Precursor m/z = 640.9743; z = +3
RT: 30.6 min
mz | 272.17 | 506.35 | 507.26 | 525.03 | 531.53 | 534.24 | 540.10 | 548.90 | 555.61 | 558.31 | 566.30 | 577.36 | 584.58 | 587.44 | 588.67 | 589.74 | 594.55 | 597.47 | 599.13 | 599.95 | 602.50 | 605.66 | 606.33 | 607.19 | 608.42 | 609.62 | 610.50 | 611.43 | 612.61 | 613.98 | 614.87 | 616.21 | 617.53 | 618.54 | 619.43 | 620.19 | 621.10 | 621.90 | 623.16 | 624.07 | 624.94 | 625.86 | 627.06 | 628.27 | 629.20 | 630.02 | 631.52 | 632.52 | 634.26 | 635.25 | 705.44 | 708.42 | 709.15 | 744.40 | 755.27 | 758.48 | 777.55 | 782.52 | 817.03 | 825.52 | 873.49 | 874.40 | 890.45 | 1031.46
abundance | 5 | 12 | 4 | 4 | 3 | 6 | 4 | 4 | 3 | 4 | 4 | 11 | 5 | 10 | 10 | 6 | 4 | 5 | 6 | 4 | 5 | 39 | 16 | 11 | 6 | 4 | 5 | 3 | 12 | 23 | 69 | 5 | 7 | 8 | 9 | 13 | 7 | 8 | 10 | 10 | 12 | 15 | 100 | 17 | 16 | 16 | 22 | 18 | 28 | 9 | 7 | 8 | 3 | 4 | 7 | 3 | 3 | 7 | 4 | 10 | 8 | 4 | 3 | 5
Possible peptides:
- (+43.01)-TRQEWESAGQQAPHPR (0.30)
Peak annotations: 272.17 [y2]; 506.35 [y4]; 507.26 [y4 M+1]; 558.31 [b4]; 577.36 [y5]; 705.44 [y6]; 708.42 [b12^2]; 744.40 [b5]; 825.52 [b14^2]; 890.45 [y8]; 1031.46 [b8]

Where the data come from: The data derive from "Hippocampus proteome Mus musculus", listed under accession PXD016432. Sample origin: Mus musculus. The sample was digested using trypsin. These are CID spectra acquired on Orbitrap Fusion ETD. Fragment m/z values are accurate only to about 0.5.